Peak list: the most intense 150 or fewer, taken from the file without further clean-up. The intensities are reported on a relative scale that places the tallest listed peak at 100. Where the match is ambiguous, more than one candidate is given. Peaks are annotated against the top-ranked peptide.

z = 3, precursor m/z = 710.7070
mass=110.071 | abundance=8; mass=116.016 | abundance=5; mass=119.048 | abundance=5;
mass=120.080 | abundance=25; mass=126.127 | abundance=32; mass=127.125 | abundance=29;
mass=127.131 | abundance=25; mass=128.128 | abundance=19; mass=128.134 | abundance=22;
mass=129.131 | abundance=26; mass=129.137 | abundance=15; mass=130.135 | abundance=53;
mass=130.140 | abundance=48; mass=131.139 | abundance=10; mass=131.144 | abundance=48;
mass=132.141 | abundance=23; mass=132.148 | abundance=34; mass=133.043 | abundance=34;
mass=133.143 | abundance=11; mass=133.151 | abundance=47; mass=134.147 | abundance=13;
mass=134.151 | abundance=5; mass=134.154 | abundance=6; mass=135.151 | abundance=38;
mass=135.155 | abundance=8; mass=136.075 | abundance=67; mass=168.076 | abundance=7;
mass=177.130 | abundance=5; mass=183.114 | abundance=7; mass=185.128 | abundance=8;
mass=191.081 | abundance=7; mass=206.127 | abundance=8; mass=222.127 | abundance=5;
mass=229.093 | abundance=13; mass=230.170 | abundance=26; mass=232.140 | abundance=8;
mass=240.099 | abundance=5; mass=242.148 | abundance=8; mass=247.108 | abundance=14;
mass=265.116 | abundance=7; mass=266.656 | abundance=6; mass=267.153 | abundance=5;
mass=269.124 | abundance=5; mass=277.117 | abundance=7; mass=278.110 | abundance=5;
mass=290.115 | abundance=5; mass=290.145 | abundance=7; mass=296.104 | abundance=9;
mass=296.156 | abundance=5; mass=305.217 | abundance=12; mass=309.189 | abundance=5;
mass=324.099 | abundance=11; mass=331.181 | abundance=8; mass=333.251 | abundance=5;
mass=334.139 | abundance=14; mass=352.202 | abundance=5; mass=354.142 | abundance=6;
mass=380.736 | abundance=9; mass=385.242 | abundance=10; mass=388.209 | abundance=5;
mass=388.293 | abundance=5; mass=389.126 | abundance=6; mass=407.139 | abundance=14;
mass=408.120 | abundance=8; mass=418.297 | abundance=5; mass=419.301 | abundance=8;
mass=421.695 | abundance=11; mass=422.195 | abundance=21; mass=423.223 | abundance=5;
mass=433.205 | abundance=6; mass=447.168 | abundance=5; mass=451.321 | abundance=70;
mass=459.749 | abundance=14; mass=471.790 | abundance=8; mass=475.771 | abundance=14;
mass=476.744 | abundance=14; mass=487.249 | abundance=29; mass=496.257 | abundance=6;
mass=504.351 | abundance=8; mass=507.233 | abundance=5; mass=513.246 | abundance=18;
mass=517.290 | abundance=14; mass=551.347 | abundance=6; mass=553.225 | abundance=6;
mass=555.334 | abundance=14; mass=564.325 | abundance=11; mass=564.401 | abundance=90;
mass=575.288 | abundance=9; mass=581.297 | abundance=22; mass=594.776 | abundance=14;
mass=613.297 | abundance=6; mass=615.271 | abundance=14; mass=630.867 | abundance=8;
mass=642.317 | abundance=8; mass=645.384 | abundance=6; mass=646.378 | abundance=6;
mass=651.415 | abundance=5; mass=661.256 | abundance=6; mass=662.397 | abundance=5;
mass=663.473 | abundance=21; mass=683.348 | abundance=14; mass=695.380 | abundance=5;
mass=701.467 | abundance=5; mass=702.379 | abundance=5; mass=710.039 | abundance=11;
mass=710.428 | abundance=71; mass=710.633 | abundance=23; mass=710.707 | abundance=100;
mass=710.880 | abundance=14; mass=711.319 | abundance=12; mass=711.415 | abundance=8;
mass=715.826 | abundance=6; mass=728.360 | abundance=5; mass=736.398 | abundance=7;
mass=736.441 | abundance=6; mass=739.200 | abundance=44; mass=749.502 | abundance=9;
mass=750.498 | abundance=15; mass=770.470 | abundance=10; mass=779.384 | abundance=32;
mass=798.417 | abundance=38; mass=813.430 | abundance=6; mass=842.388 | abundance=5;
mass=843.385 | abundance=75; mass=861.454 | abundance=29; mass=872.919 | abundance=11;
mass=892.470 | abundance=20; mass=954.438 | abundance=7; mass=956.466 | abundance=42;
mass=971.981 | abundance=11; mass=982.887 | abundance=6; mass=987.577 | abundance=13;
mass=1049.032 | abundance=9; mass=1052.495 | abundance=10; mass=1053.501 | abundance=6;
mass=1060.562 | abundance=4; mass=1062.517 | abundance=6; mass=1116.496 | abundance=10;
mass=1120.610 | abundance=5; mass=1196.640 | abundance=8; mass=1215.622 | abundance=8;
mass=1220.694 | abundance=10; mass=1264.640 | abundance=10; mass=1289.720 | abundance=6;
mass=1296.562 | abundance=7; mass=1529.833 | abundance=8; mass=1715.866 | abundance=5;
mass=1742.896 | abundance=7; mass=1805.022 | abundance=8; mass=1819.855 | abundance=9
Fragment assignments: 451.321 y1, 564.401 y2, 663.473 y3, 750.498 y4, 581.297 b2, 728.360 b3, 843.385 b4, 956.466 b5, 1116.496 b6, 517.290 b2-CH4SO, 779.384 b4-CH4SO, 892.470 b5-CH4SO, 1052.495 b6-CH4SO, 710.707 precursor³⁺, 120.080 imm F, 133.043 imm C(cam), 136.075 imm Y, 126.127 reporter, 127.125 reporter, 127.131 reporter, 128.128 reporter, 128.134 reporter, 129.131 reporter, 129.137 reporter, 130.135 reporter, 130.140 reporter, 131.139 reporter, 131.144 reporter, 132.141 reporter, 132.148 reporter, 133.143 reporter, 133.151 reporter, 134.147 reporter, 134.151 reporter, 134.154 reporter, 135.151 reporter, 135.155 reporter, 1053.501 b6-CH4SO M+1
Proposed peptide: (tmtpro)-M(ox)EFDIC(cam)YTSVLK(tmtpro)
Estimated confidence: 99%
Modified residues: a TMTpro tag on the N-terminus, oxidation on M1, carbamidomethylation on C6 and a TMTpro tag on K12 | Molecular formula: C83[13C]14H154N16[15N]4O28S2 | Theoretical neutral mass: 2129.1034 Da | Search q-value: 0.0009 | Organism: Homo sapiens | Stretches of unproven order: M1-E2, Y7-T8

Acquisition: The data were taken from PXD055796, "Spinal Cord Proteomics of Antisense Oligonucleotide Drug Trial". The sample was sourced from Homo sapiens. Sample details: run type: fraction series; material: spinal cord tissue; extract: high-pH reversed-phase peptide fraction; fraction: 05. The proteins underwent trypsin digestion. Data were collected with HCD fragmentation on Orbitrap Astral.